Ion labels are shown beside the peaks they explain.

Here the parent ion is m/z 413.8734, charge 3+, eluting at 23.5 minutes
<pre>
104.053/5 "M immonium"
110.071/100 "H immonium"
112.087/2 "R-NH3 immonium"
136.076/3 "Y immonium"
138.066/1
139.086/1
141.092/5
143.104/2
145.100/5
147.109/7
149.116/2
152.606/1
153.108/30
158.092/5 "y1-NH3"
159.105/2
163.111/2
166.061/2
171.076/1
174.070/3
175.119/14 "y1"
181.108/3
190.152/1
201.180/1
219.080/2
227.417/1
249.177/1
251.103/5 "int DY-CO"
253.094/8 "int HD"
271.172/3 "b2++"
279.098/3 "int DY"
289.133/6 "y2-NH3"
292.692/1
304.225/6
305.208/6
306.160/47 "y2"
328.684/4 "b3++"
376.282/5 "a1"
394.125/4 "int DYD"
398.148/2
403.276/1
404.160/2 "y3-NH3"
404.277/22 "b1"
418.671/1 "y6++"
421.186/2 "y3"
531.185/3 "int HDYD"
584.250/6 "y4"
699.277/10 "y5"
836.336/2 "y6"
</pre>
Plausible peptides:
1) [iTRAQ8plex]-VHDYDMR (0.99)
Modified residues: an iTRAQ 8-plex tag on the N-terminus
Molecular formula: C46[13C]7H82N15[15N]O16S
Calculated mass: 1238.6021 Da
Precursor mass error: -3.0 ppm
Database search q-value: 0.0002
Precursor neutral mass: 1238.598 Da

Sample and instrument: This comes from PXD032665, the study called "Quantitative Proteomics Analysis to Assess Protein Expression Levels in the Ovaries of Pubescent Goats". Material from Capra hircus was analysed. Recorded for this sample: strain: Anhui white goat; material: ovary; itraq mix: prepubertal and pubertal ovaries. Proteolysis: trypsin. Run on Q Exactive HF.